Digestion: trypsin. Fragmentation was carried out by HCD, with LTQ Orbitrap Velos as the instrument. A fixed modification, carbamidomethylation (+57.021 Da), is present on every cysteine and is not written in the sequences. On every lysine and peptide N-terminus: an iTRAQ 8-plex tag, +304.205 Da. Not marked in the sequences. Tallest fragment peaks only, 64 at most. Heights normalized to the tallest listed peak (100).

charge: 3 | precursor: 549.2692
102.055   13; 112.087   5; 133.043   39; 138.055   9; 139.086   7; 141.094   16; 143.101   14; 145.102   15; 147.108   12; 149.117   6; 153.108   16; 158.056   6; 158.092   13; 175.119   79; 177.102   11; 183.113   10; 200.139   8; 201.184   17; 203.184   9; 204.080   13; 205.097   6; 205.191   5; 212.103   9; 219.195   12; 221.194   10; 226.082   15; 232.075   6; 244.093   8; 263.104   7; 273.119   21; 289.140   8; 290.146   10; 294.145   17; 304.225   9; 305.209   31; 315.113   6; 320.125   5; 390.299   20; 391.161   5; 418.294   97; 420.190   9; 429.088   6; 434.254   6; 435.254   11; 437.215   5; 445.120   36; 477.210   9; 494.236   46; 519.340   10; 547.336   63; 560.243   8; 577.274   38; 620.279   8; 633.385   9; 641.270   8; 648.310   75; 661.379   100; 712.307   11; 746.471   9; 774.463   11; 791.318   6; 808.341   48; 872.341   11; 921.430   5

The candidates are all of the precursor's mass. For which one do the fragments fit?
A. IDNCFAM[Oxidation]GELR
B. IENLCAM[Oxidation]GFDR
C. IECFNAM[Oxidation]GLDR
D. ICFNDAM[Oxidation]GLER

B
Matched b and y ions per candidate: 2 for A, 11 for B, 4 for C and 3 for D.

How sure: almost certain, 99%
Peak annotations:
175.119	y1
290.146	y2
437.215	y3
494.236	y4
641.270	y5
712.307	y6
872.341	y7
418.294	b1
547.336	b2
661.379	b3
774.463	b4
158.092	y1-NH3
273.119	y2-NH3
420.190	y3-NH3
477.210	y4-NH3
577.274	y5-CH4SO
648.310	y6-CH4SO
808.341	y7-CH4SO
921.430	y8-CH4SO
390.299	a1
519.340	a2
633.385	a3
746.471	a4
177.102	internal-GF-CO
204.080	internal-CA-CO
205.097	internal-GF
226.082	internal-EN-H2O
232.075	internal-CA
244.093	internal-EN
263.104	internal-FD
320.125	internal-GFD
102.055	imm E
112.087	imm R-NH3
133.043	imm C(cam)
305.209	intact tag